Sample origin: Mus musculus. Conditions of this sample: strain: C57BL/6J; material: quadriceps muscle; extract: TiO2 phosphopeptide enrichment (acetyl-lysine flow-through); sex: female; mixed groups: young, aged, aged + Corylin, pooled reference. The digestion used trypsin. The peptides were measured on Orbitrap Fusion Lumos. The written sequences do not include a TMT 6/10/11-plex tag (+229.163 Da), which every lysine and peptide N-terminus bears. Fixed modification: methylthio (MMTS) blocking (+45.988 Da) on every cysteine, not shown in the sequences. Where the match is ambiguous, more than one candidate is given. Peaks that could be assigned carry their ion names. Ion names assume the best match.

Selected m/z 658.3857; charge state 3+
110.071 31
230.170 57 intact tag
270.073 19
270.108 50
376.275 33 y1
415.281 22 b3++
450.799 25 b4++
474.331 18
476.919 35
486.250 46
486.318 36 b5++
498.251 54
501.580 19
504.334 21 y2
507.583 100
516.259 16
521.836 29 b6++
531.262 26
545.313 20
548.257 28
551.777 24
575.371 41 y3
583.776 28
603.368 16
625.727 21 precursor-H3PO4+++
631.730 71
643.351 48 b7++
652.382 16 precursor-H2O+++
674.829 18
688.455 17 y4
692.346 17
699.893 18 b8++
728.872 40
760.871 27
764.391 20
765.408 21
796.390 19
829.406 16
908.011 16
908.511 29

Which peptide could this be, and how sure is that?
IKEAAAY[Phospho]IAQK (prob. 99%)

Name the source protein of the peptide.
Myomesin-1 (Myom1, Q62234), residues 170 to 180.

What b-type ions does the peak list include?
b3, b4, b5, b6, b7 and b8.

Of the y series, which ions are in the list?
y1, y2, y3 and y4.